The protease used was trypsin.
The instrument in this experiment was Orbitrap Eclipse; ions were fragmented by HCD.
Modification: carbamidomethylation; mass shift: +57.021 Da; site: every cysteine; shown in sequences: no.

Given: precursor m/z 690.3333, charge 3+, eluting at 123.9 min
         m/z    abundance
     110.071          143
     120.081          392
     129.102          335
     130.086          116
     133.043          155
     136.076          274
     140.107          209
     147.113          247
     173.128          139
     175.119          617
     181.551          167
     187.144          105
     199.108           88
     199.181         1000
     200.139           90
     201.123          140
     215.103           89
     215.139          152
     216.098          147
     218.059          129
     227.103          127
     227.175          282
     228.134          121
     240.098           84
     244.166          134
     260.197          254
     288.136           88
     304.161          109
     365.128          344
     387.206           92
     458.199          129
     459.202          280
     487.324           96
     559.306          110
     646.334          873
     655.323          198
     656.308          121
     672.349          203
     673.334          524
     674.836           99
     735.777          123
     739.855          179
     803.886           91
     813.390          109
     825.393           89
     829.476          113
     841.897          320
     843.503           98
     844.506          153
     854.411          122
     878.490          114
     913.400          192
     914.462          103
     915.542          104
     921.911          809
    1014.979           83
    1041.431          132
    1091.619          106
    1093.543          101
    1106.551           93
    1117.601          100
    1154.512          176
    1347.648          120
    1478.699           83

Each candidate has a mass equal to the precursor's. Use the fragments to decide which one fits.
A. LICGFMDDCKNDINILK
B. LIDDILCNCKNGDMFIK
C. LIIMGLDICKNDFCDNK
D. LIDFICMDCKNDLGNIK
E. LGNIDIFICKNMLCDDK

LICGFMDDCKNDINILK, option A. The b and y ions that match come to 16 for A, 4 for B, 3 for C, 5 for D and 1 for E.

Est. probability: 0.99
Peaks accounted for:
mz,ion
120.081,F immonium
129.102,y(1)-H2O
130.086,y(1)-NH3
133.043,C(cam) immonium
147.113,y(1)
187.144,y(3)++
199.181,a(2)
227.175,b(2)
244.166,y(4)++
260.197,y(2)
365.128,internal-CGF
387.206,b(3)
487.324,y(4)
559.306,y(9)++
739.855,y(12)++
813.390,y(13)++
829.476,y(7)
841.897,y(14)++
913.400,y(15)-NH3++
921.911,y(15)++
1117.601,y(9)
1347.648,y(11)
1478.699,y(12)